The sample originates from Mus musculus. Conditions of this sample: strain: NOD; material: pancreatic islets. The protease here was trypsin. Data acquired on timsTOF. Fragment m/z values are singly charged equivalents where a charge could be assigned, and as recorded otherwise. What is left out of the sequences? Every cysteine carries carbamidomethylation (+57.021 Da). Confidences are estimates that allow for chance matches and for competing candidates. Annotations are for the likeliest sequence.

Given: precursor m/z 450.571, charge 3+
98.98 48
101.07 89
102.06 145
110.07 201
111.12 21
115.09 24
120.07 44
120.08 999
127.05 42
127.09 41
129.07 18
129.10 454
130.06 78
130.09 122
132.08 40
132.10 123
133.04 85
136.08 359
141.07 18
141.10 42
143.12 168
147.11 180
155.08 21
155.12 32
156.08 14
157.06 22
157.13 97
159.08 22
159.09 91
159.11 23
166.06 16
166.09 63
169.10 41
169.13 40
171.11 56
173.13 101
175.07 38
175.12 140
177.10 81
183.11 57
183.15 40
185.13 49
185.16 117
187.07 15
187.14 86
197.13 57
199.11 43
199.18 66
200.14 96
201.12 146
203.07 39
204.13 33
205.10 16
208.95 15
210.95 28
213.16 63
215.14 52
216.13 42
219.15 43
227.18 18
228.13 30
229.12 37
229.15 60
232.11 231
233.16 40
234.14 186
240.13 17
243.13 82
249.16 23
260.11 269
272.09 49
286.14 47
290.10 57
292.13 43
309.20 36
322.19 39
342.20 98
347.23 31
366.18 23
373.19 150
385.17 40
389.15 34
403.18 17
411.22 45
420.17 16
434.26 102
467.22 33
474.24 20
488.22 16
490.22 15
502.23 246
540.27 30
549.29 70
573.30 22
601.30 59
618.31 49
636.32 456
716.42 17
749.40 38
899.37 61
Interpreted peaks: 147.11 [y1 +K]; 234.14 [y2 +S]; 347.23 [y3 +L]; 434.26 [y4 +S]; 549.29 [y5 +D]; 636.32 [y6 +S]; 749.40 [y7 +I]; 260.11 [b2 +CV]; 373.19 [b3 +L]; 502.23 [b4 +E]; 601.30 [b5 +V]; 129.10 [y1-H2O]; 130.09 [y1-NH3]; 216.13 [y2-H2O]; 618.31 [y6-H2O]; 133.04 [a1]; 232.11 [a2]; 474.24 [a4]; 573.30 [a5]; 272.09 [SDS-H2O internal]; 290.10 [SDS internal]; 342.20 [VLE internal]; 403.18 [ISDS internal]; 102.06 [immonium E]
Putative peptide: CVLEVISDSLSK
Certainty: 0.99
PTMs: only the fixed ones
Molecular formula: C57H100N14O21S
Calculated monoisotopic mass: 1348.6908 Da
Explained intensity: 38%
Bond coverage: 10 of 11
Protein match: Chromogranin-A (Chga, P26339)
Position in protein: 35-46
Taxon: Mus musculus
Neutral mass: 1348.691 Da
Residues whose order the peaks leave open: C1-V2